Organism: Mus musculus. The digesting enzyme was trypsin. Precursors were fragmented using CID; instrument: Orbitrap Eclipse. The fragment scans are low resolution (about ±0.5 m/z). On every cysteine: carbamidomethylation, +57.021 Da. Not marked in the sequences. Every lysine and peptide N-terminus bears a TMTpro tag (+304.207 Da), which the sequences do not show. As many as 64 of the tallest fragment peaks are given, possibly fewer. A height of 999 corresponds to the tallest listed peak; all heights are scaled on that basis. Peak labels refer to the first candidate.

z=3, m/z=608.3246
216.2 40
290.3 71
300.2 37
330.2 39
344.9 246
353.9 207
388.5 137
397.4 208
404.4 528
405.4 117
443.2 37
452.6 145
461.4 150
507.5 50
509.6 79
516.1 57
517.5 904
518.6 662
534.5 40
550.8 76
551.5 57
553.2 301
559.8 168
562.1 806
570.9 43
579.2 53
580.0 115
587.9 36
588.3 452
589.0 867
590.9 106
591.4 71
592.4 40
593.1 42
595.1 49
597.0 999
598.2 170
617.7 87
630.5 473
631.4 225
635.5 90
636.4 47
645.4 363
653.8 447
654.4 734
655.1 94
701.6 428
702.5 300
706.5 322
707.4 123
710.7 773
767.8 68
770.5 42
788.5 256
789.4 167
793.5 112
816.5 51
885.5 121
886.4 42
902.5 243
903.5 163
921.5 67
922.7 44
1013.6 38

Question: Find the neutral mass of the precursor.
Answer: Applying (m/z − 1.00728) × 3 yields 1821.952 Da.

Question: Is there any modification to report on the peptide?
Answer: Negative.

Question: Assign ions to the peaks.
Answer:
mz,ion
290.3,y2
404.4,y3
517.5,y4
630.5,y5
701.6,y6
788.5,y7
902.5,y8
516.1,y9++
595.1,y11++
645.4,y12++
534.5,b3
635.5,b4
706.5,b5
353.9,b5++
793.5,b6
397.4,b6++
921.5,b7
461.4,b7++
562.1,b9++
653.8,b11++
710.7,b12++
770.5,y7-H2O
1013.6,y9-NH3
509.6,b8-H2O++
588.3,b10-H2O++
405.4,y3 iso1
631.4,y5 iso1
707.4,b5 iso1
789.4,y7 iso1
903.5,y8 iso1
922.7,b7 iso1

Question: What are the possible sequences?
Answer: AASTASQNSAIINDR - 99%